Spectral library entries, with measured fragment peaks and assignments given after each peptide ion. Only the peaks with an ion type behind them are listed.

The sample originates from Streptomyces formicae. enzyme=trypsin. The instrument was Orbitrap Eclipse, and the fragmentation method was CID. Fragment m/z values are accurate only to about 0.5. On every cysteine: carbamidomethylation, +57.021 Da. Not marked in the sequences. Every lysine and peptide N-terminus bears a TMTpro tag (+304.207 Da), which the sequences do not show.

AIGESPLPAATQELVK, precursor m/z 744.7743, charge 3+
{451.30, 100.0} = y1
{452.34, 27.2} = y1 13C
{550.36, 55.3} = y2
{551.36, 21.6} = y2 13C
{571.28, 7.2} = b9++
{606.36, 8.2} = b10++
{621.96, 6.1} = y9-H2O++
{630.86, 10.6} = y9++
{663.46, 14.0} = y3
{735.85, 6.7} = y11++
{762.41, 7.4} = b5
{785.90, 53.8} = b13++
{792.58, 10.5} = y4
{793.60, 6.7} = y4 13C
{842.43, 60.5} = b14++
{844.41, 11.2} = y13++
{863.63, 13.2} = y14-H2O++
{891.46, 39.8} = b15++
{972.55, 37.8} = b7
{973.53, 24.0} = b7 13C
{1140.66, 7.0} = b9
{1141.59, 6.1} = b9 13C
{1211.62, 7.8} = b10
{1212.60, 7.2} = b10 13C
Reliability: near certain, 99%

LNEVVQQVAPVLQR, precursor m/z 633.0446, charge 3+
{416.26, 4.7} = y3
{430.22, 17.5} = b5++
{494.37, 9.6} = b6++
{519.76, 8.3} = y9++
{558.43, 64.0} = b7++
{607.86, 100.0} = b8++
{612.37, 42.2} = y5
{613.39, 10.6} = y5 13C
{683.39, 63.7} = y6
{684.34, 12.4} = y6 13C
{760.46, 17.6} = b4
{761.45, 5.0} = b4 13C
{782.45, 16.6} = y7
{783.46, 4.6} = y7 13C
{859.44, 21.8} = b5
{860.53, 5.9} = b5 13C
{910.57, 7.8} = y8
{987.55, 7.9} = b6
Reliability: near certain, 99%